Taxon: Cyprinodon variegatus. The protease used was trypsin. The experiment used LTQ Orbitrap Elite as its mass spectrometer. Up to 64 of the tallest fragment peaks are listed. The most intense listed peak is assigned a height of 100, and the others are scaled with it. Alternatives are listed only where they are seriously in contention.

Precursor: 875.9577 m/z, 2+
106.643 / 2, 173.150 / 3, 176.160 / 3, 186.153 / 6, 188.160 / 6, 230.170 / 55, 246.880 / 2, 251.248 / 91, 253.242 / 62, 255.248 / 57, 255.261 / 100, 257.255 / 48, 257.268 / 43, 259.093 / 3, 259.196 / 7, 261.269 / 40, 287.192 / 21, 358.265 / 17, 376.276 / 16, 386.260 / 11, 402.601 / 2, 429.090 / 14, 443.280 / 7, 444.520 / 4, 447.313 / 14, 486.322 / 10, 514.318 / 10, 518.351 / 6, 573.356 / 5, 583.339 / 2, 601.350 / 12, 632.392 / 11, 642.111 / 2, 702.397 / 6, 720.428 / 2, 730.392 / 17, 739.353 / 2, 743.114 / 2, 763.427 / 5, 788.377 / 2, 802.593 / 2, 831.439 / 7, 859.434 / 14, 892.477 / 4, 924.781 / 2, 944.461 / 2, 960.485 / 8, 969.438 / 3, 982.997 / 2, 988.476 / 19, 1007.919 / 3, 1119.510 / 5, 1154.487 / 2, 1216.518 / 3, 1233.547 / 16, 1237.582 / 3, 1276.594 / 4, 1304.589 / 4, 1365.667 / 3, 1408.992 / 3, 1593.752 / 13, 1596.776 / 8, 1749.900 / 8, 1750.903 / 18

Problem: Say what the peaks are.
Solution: 376.276 [y(1) +K(+229.16)]; 447.313 [y(2) +A]; 518.351 [y(3) +A]; 632.392 [y(4) +N]; 763.427 [y(5) +M]; 892.477 [y(6) +E]; 1237.582 [y(9) +SEE]; 1365.667 [y(11) +GA]; 287.192 [b(1) +(+229.16)-G]; 386.260 [b(2) +V]; 443.280 [b(3) +G]; 514.318 [b(4) +A]; 601.350 [b(5) +S]; 730.392 [b(6) +E]; 859.434 [b(7) +E]; 988.476 [b(8) +E]; 1119.510 [b(9) +M]; 1233.547 [b(10) +N]; 1304.589 [b(11) +A]; 583.339 [b(5)-H2O]; 1216.518 [b(10)-NH3]; 259.196 [a(1)]; 358.265 [a(2)]; 486.322 [a(4)]; 573.356 [a(5)]; 702.397 [a(6)]; 831.439 [a(7)]; 960.485 [a(8)]; 1276.594 [a(11)]; 1750.903 [parent]; 230.170 [cleaved tag]

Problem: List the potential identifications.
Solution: (+229.16)-GVGASEEEMNAAK(+229.16) (99%)

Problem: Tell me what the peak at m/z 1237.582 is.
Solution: The ion at m/z 1237.582 is y(9), corresponding to the last 9 residues (SEEEMNAAK), charge 1+.

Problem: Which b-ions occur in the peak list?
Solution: b1, b2, b3, b4, b5, b6, b7, b8, b9, b10 and b11.

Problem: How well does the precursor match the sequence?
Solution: Calculated m/z 875.9559 implies an error of +2.0 ppm.